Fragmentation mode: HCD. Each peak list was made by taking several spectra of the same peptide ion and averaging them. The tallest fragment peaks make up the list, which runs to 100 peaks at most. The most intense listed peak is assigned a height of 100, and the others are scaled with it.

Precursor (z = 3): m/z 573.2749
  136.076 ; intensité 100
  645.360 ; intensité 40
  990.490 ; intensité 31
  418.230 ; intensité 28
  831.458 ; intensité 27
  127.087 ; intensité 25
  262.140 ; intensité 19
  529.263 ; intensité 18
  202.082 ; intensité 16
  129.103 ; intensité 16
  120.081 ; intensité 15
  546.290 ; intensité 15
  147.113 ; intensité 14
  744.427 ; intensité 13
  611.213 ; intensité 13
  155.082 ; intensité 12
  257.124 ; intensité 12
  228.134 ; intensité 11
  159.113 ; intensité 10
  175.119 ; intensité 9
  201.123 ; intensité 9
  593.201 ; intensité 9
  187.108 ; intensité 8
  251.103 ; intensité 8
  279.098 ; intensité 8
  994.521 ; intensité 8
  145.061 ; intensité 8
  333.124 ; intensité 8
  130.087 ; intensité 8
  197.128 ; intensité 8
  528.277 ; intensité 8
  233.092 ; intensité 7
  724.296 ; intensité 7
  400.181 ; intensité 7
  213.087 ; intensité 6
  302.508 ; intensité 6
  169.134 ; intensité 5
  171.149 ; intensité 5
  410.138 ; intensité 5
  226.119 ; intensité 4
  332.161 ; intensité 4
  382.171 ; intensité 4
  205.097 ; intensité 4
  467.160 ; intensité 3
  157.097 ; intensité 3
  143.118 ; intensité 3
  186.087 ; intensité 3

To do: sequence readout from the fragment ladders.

Given a precursor m/z of 573.2749 and a charge of 3+, the neutral mass equals 1716.803 Da.

Reading the y ions from the C-terminus, with water plus a proton (19.018) as the start:
y1 147.113: +128.095 = K
y2 262.140: +115.027 = D
y? 418.230: +156.090 = a mass that would fit R, or G + V
y? 546.290: +128.060 = Q
y? 645.360: +99.070 = V
y? 744.427: +99.067 = V
y? 831.458: +87.031 = S
y? 994.521: +163.063 = Y
What is left from the last y ion to MH+: 723.29 = a stretch of undetermined residues

With a proton (1.007) as the starting point, the b ladder from the N-terminus reads:
b2 145.061: +144.054 = a mass that would fit G + S
b3 202.082: +57.021 = G
b4 333.124: +131.042 = M
b6 611.213: +278.089 = a mass that would fit D + Y, or F + M, or M + M(+15.99)
b7 724.296: +113.083 = L/I

That gives <144.054>GM<278.089>LYSVVQ<156.090>DK; these steps do not settle the rest. Each L may be isoleucine.

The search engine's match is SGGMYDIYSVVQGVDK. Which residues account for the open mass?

144.054: SG, 144.053 by calculation
278.089: YD, 278.090 by calculation
156.090: GV, 156.090 by calculation
The peptide's calculated mass is 1716.803 Da.

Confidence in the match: 0.99
Fragment assignments: y1 at 147.113 | y2 at 262.140 | y4 at 418.230 | y5 at 546.290 | y6 at 645.360 | y7 at 744.427 | y8 at 831.458 | y9 at 994.521 | b2 at 145.061 | b3 at 202.082 | b4 at 333.124 | b6 at 611.213 | b7 at 724.296 | y1-H2O at 129.103 | y1-NH3 at 130.087 | y5-H2O at 528.277 | y5-NH3 at 529.263 | b6-H2O at 593.201 | internal GV at 157.097 | internal SV-CO at 159.113 | internal QG at 186.087 | internal SV at 187.108 | internal VQ at 228.134 | internal YS-H2O at 233.092 | internal YS at 251.103 | internal YD at 279.098 | internal QGVD at 400.181 | internal MYD at 410.138 | internal GMYD at 467.160 | imm Y at 136.076